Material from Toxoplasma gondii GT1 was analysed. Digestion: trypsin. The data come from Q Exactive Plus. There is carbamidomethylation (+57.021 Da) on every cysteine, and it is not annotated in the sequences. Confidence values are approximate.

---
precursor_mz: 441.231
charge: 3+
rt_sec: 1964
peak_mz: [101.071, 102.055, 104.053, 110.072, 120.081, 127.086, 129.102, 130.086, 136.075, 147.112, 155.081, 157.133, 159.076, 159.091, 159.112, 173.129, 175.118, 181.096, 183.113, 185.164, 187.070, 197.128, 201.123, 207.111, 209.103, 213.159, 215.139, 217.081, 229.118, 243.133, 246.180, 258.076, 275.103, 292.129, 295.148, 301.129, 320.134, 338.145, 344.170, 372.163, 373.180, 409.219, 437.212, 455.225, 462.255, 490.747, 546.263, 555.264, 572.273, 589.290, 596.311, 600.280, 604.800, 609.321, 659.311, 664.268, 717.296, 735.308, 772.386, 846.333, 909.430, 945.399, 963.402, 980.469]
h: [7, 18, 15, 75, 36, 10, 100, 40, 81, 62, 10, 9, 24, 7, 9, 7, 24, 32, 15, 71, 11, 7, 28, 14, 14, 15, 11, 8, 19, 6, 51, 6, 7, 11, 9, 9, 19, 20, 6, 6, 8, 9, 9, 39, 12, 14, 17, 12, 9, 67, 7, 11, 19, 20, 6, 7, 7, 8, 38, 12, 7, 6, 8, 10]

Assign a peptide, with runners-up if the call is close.
IVEAHYFSEVK (99%)

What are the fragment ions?
y1-18: 129.102
immonium Y: 136.075
immonium H: 110.072
a2: 185.164
y1: 147.112
y2: 246.180
y1-17: 130.086
y7^2+: 455.225
y6: 772.386
immonium F: 120.081
internal VE-28: 201.123
y5: 609.321
internal EAH: 338.145
internal VE: 229.118
y10^2+: 604.800
internal EAH-18: 320.134
immonium E: 102.055
y9-18^2+: 546.263
b2: 213.159
internal AH: 209.103
y8^2+: 490.747
y9^2+: 555.264
y4: 462.255
internal HY: 301.129
internal VEAH: 437.212
internal SE: 217.081
internal AHY: 372.163

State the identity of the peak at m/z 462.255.
That's y4 at m/z 462.255, in other words the last 4 residues (SEVK), charge 1+.

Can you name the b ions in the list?
b2.

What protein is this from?
Splicing factor U2AF protein (TGGT1_308920, S7W7M9), residues 630 to 640.